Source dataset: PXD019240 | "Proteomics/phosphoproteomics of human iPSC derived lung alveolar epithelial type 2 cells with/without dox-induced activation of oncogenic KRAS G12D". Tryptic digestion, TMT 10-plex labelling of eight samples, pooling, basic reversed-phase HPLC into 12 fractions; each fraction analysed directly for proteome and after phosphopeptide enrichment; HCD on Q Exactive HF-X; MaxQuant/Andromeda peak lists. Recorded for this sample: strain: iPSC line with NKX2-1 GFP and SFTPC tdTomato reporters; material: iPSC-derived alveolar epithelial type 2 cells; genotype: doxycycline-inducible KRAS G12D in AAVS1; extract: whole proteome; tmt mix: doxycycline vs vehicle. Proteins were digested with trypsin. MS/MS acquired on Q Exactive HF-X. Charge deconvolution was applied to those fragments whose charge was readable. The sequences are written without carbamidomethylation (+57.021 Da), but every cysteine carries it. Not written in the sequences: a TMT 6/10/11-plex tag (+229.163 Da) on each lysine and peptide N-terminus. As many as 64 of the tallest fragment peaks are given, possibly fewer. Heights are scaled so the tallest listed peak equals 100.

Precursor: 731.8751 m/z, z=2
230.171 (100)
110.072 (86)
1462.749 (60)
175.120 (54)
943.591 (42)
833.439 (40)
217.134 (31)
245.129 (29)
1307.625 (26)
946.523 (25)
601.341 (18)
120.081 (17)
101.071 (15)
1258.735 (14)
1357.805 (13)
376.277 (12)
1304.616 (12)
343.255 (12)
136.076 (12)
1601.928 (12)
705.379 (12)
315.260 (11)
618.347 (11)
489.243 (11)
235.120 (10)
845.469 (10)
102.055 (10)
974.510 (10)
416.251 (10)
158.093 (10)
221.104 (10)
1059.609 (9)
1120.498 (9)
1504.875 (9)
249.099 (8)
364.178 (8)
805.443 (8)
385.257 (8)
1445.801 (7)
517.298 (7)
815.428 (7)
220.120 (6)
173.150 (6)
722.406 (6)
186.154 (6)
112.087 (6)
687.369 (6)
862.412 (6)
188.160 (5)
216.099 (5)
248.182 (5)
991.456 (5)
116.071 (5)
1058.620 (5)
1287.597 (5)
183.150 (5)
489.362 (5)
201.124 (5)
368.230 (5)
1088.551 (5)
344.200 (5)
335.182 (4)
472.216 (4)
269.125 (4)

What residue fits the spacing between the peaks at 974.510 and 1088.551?
The gap amounts to 114.041; the matching residue is asparagine (N) at residue mass 114.043.

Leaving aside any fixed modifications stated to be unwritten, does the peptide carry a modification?
No modification to report.

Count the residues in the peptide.
Number of residues: 10.

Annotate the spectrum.
- immonium E, 102.06
- immonium R-NH3, 112.09
- y1-NH3, 158.09
- y1, 175.12
- intact tag, 230.17
- a1, 315.26
- b1, 343.26
- y4-NH3, 472.22
- y4, 489.24
- b3, 601.34
- b5, 845.47
- y7, 862.41
- b6, 974.51
- y8, 991.46
- b7, 1088.55
- y9, 1120.50
- p, 1462.75

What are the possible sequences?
{"IEEMLENAER": "99%"}

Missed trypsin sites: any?
None were missed.

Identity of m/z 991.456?
The identity of the m/z 991.456 peak is y8: the last 8 residues (EMLENAER), charge 1+.